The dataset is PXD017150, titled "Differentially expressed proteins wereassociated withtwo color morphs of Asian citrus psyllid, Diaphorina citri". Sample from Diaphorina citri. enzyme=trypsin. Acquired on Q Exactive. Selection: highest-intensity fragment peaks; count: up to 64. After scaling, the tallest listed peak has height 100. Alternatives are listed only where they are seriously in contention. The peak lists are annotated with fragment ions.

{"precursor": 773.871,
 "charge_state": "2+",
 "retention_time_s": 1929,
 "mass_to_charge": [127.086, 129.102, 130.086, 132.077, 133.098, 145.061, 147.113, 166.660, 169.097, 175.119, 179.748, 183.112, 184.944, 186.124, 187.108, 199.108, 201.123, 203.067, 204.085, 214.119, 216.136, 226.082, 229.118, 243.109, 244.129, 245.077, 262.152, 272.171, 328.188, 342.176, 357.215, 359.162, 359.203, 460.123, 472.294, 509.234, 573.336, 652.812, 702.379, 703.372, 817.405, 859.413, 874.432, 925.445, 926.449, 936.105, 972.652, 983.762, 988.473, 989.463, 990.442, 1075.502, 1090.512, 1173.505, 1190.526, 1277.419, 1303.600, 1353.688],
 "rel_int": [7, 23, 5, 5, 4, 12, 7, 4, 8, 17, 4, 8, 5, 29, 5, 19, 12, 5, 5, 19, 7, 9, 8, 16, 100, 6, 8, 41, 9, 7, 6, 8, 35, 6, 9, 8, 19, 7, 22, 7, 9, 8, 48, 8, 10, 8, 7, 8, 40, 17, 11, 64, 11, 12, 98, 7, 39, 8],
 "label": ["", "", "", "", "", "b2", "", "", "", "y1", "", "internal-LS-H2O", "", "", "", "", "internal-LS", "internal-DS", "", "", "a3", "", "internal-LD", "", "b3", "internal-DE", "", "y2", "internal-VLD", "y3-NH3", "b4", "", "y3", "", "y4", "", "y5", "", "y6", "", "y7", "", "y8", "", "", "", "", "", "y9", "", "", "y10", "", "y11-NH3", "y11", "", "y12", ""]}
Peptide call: SGVLDSNGDETLSPR
Estimated probability: 0.99
Formula: C62H103N19O27
Measured neutral mass: 1545.727 Da
Residues the ladder does not order: S1-G2